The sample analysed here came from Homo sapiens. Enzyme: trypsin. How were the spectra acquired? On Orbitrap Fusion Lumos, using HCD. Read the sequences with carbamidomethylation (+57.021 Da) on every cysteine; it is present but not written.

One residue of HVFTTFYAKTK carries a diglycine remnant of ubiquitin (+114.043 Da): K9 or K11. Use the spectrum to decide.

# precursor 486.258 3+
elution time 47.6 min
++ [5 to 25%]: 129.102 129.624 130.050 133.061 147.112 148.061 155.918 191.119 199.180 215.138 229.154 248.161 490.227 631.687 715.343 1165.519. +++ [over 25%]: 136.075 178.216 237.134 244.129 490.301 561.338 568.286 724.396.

The modification sits at K9, so the peptide is HVFTTFYAK[GG]TK. Putting the modification on K9 matches y1 at 147.112 and y2 at 248.161; putting it on K11 does not.

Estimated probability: 99%
Fragment matches:
imm Y	136.08
y4	561.34
y3	490.30
y5	724.40
b2	237.13
b5-H2O	568.29
y1-H2O	129.10
b6-H2O	715.34
y2	248.16
y1	147.11